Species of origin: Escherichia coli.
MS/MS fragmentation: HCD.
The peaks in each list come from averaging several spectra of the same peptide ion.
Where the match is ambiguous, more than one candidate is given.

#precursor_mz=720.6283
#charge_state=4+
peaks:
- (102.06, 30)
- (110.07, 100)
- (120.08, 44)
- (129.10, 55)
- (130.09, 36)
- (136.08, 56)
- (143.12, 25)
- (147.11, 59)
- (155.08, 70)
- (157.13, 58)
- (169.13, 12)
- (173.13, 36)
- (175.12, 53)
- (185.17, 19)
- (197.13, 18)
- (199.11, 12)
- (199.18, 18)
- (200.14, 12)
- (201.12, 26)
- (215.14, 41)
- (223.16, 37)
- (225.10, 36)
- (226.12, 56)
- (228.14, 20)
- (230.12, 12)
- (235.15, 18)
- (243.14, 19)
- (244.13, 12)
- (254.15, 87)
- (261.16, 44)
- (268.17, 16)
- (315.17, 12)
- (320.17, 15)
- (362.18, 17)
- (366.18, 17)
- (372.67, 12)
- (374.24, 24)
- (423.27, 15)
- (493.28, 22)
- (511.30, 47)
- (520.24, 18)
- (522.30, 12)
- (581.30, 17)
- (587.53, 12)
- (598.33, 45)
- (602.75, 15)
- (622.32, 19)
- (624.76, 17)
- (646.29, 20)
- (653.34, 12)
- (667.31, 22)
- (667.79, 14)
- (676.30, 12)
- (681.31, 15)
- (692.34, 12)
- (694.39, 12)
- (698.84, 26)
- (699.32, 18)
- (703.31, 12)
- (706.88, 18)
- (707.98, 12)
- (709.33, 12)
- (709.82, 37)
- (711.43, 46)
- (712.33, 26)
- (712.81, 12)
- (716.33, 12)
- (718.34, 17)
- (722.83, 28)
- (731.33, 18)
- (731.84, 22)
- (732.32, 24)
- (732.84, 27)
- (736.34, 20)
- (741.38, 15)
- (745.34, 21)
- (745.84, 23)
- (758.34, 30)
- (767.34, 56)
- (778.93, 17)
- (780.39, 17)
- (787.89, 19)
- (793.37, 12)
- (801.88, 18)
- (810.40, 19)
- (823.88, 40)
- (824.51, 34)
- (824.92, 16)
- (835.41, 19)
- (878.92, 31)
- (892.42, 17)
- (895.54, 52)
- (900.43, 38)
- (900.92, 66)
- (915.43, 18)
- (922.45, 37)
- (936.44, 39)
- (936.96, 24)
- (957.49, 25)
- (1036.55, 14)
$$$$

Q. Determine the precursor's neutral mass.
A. (m/z − 1.00728) × 4 = 2878.484 Da.

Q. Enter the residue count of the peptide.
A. 27 residues in total.

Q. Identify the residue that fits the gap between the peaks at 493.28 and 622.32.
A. Taking the difference yields 129.04, in agreement with glutamate (E), residue mass 129.04.

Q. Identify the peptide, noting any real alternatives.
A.
  LEHIEATETEGITALPGAIALLSHLNK, carrying a potassium ion in place of a proton (+37.956 Da) at an undetermined site | confident

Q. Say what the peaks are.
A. [(102.06, "E immonium"), (110.07, "H immonium"), (129.10, "y1-H2O"), (130.09, "y1-NH3"), (147.11, "y1"), (215.14, "a2"), (226.12, "int(PGA)"), (243.14, "b2"), (244.13, "y2-NH3"), (261.16, "y2"), (268.17, "int(LPG)"), (362.18, "b3-H2O"), (374.24, "y3"), (493.28, "b4"), (511.30, "y4"), (581.30, "y5-NH3"), (598.33, "y5"), (622.32, "b5"), (624.76, "b11 2+"), (681.31, "b12 2+"), (694.39, "y6-NH3"), (711.43, "y6"), (722.83, "b13-H2O 2+"), (731.84, "b13 2+"), (758.34, "b14-H2O 2+"), (767.34, "b14 2+"), (823.88, "b15 2+"), (824.51, "y7"), (895.54, "y8"), (900.92, "b17 2+"), (936.44, "b18 2+")]